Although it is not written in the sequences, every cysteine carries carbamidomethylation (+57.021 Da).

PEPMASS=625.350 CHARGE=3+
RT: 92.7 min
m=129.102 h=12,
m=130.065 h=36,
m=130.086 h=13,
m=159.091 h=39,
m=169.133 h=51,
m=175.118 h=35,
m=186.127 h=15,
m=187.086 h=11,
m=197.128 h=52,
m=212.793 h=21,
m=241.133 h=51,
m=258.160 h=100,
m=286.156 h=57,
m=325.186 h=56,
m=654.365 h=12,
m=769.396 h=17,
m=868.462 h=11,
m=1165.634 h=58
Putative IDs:
* WVVPVQPSIVDLAASHR, probable, 90%
PTMs: none; Formula: C86H136N24O23; Share of listed intensity explained: 76%; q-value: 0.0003; Order not fixed by the main ion series: W1-V2, V3-Q6, P7-I9, L12-H16
Assigned peaks: 175.118 -> y1 +R | 654.365 -> y6 | 769.396 -> y7 +D | 868.462 -> y8 +V | 1165.634 -> y11 +PSI | 286.156 -> b2 +WV | 258.160 -> a2 | 169.133 -> internal VP-CO | 197.128 -> internal VP | 325.186 -> internal PVQ | 159.091 -> immonium W

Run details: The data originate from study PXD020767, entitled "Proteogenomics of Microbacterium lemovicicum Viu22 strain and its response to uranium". The sample material stems from Microbacterium sp. LEw-1055. Conditions of this sample: strain: Viu22. The digestion used trypsin. The spectra were recorded on Q Exactive HF.